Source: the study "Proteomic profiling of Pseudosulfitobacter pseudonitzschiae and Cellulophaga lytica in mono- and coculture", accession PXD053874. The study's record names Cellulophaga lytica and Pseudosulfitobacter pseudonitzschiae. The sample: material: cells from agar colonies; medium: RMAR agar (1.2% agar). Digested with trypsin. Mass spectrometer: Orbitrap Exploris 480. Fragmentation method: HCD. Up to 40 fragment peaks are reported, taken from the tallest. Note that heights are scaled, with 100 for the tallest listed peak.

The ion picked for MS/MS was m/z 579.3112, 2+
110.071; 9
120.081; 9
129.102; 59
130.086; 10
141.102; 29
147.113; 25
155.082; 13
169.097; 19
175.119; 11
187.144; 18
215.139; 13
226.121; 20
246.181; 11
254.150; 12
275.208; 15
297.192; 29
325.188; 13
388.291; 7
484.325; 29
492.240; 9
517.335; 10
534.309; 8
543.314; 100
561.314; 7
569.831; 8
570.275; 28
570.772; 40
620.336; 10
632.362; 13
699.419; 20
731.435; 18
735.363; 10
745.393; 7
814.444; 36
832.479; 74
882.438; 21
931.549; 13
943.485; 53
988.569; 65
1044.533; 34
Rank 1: ITEDSQPIVR 0.99
Formula: C49H84N14O18
Monoisotopic mass: 1156.6088 Da
Mass error: -0.8 ppm
Backbone bonds with an ion: 6 of 9
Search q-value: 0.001
Source protein: FIST C domain-containing protein (Celly_1238, F0RGN7)
Position in protein: 247-256
Residues the ladder does not order: S5-Q6, P7-V9
Peak labels: y1 = 175.119 | y4 = 484.325 | y6 = 699.419 | y7 = 814.444 | y8 = 943.485 | y9 = 1044.533 | b2 = 215.139 | a2 = 187.144
Probable co-eluting peptide: APGVTVDEIKK, 2+, precursor 578.83. Ions: y1 = 147.113 | b2 = 169.097 | b3 = 226.121 | y2 = 275.208 | b4 = 325.188 | y3 = 388.291 | y4 = 517.335 | y5 = 632.362 | y6 = 731.435 | y7 = 832.479 | y8 = 931.549 | y9 = 988.569